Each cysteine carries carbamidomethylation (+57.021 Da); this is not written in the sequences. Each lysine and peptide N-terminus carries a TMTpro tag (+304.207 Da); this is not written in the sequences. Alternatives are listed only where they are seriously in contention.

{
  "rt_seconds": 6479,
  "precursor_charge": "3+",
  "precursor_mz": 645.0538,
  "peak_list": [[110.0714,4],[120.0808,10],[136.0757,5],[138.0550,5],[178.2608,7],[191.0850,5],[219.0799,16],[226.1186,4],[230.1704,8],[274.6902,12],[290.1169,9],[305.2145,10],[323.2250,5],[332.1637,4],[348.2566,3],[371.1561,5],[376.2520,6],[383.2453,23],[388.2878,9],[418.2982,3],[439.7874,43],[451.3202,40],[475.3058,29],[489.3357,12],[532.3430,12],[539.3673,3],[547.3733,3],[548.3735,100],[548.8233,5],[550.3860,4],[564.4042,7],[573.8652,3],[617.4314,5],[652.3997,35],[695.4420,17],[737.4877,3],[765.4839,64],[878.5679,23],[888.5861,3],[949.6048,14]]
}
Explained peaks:
- y1 +K, 451.3202
- y2 +P, 548.3735
- y2++, 274.6902
- y3 +F, 695.4420
- b1 +A, 376.2520
- b2 +I, 489.3357
- b3 +Y, 652.3997
- b4 +L, 765.4839
- b5 +L, 878.5679
- b6 +A, 949.6048
- a1, 348.2566
- a4, 737.4877
- internal AM[Oxidation]-CO, 191.0850
- internal AM[Oxidation], 219.0799
- internal AM[Oxidation]A, 290.1169
- internal LAM[Oxidation], 332.1637
- imm(F), 120.0808
- imm(Y), 136.0757
- intact tag, 305.2145
Peptide candidates:
1. AIYLLAM[Oxidation]AAFPK - 99%
Chemical formula: C80[13C]14H151N15[15N]4O21S
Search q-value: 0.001
Taxon: Mus musculus
Peptide ends: one end was not made by the enzyme
Order not shown by the fragments: M7-A9

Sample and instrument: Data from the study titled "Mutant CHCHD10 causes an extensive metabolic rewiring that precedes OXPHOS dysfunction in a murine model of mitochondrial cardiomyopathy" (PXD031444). The sample comes from Mus musculus. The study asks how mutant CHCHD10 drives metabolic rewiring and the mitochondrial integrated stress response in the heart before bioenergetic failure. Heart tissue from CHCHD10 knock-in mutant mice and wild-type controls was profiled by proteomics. Sample details: material: heart. Protease: trypsin. Mass spectrometer: Orbitrap Fusion Lumos. Fragmentation method: HCD.